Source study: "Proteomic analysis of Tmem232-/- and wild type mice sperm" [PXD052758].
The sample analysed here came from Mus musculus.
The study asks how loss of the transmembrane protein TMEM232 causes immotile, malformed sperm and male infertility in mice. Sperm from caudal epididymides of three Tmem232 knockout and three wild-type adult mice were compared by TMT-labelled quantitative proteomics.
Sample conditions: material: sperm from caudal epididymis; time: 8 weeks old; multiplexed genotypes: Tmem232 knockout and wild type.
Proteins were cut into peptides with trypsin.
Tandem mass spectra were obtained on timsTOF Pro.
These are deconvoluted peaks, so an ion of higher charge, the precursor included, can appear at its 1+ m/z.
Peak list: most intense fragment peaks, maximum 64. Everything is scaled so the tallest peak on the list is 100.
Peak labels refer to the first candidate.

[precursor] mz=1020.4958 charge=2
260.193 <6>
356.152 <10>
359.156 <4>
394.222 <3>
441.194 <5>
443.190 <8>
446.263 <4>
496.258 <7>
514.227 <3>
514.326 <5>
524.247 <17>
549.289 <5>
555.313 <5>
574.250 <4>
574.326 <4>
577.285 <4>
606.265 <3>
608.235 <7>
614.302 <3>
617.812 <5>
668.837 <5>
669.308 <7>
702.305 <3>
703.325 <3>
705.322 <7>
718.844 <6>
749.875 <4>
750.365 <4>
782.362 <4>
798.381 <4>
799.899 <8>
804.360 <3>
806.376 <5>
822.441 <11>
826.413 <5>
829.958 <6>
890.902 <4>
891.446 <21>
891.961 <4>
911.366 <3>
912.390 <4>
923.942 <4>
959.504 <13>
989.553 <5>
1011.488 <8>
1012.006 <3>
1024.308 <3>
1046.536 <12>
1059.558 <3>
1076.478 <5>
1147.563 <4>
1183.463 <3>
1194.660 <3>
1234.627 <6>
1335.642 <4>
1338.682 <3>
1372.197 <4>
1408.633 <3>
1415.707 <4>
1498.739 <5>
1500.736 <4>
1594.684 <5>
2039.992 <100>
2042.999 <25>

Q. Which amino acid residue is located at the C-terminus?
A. Lysine (K).

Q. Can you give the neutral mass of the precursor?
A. The calculation (m/z − 1.00728) × 2 returns 2038.977 Da.

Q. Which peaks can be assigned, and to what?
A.
y2: 260.193
y4: 574.326
y6: 822.441
y7: 959.504
y8: 1046.536
y10: 1234.627
y10 2+: 617.812
y12: 1498.739
y12 2+: 749.875
y15 2+: 891.446
b4: 443.190
b6: 705.322
b7: 806.376
b15 2+: 890.902
b5-H2O: 524.247
parent-H2O 2+: 1011.488

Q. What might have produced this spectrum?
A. (-17.03)-QFPSVYTSTSHFTQWIK - 99%

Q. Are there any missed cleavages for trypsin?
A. The peptide contains none.

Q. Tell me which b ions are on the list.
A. b4, b6, b7 and b15.